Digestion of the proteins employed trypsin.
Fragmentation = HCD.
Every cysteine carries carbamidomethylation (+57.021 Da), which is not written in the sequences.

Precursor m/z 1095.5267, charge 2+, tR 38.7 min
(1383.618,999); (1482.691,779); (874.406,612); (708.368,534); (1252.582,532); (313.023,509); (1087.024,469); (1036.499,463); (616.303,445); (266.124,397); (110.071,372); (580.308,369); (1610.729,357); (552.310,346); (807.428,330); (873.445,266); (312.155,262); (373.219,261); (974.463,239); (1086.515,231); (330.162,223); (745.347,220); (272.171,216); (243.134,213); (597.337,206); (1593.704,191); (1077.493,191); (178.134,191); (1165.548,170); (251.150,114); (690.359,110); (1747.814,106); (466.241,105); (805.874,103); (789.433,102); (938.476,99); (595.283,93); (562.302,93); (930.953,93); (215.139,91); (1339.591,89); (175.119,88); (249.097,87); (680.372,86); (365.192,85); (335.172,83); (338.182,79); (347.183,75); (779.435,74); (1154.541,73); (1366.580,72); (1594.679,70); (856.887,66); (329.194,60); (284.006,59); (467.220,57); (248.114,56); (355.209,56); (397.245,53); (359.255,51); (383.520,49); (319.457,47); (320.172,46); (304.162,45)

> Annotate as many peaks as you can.
- y1 +R, 175.119
- y2 +P, 272.171
- y3 +T, 373.219
- y5 +NE, 616.303
- y6 +E, 745.347
- y7 +K, 873.445
- y8 +Y, 1036.499
- y9 +E, 1165.548
- y10 +S, 1252.582
- y11 +M, 1383.618
- y12 +V, 1482.691
- y13 +Q, 1610.729
- y13++, 805.874
- y14 +H, 1747.814
- y14++, 874.406
- y15++ +I, 930.953
- y16++ +S, 974.463
- b2 +LE, 243.134
- b3 +S, 330.162
- b5 +IH, 580.308
- b6 +Q, 708.368
- b7 +V, 807.428
- b8 +M, 938.476
- b10 +SE, 1154.541
- y3-H2O, 355.209
- y11-NH3, 1366.580
- y13-NH3, 1593.704
- b3-H2O, 312.155
- b5-H2O, 562.302
- b6-H2O, 690.359
- b7-H2O, 789.433
- a2, 215.139
- a5, 552.310
- a6, 680.372
- a7, 779.435
- prec-H2O++, 1086.515
- prec-NH3++, 1087.024
- int IH, 251.150
- int HQ, 266.124
- int SIH-H2O, 320.172
- int SIH, 338.182
- int HQV, 365.192
- int SIHQ, 466.241
- imm H, 110.071

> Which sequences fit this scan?
1) LESIHQVMSEYKENETPR 99%

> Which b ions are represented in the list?
b2, b3, b5, b6, b7, b8 and b10.

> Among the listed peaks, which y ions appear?
y1, y2, y3, y5, y6, y7, y8, y9, y10, y11, y12, y13, y14, y15 and y16.